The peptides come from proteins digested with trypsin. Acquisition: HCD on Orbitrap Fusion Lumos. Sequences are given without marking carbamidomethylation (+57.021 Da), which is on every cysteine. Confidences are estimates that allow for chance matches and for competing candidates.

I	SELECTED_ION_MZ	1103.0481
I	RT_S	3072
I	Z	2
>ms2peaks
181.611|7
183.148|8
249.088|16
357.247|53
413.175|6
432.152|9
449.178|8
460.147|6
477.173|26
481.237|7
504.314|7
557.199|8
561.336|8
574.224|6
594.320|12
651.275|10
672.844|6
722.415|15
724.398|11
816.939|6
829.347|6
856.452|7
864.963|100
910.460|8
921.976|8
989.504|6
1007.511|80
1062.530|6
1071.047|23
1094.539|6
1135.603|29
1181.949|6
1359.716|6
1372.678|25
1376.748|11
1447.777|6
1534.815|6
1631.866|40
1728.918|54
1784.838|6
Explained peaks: b(2) at 249.088; y(3) at 357.247; b(4)-CH4SO at 413.175; a(4) at 449.178; b(4)-NH3 at 460.147; b(4) at 477.173; internal PPSAQ at 481.237; y(4) at 504.314; b(5)-NH3 at 557.199; y(5) at 561.336; b(5) at 574.224; internal PPSAQI at 594.320; internal PGEYGF at 651.275; y(6) at 724.398; b(8) at 829.347; y(16)-NH3 2+ at 856.452; y(16) 2+ at 864.963; y(8) at 910.460; y(17) 2+ at 921.976; y(9)-H2O at 989.504; y(9) at 1007.511; precursor-CH4SO 2+ at 1071.047; precursor-NH3 2+ at 1094.539; y(10) at 1135.603; y(12)-NH3 at 1359.716; y(12) at 1376.748; y(13) at 1447.777; y(14) at 1534.815; y(15) at 1631.866; y(16) at 1728.918; b(17)-CH4SO at 1784.838
Possible peptides:
1. M[Oxidation]TNNPPSAQIKPGEYGFPLK | 99%
Elemental formula: C99H153N25O30S
Calculated mass: 2204.0936 Da
Matched intensity: 87%
Measured neutral mass: 2204.082 Da
Order taken from the database: M1-T2, Q9-I10, G13-E14, P18-K20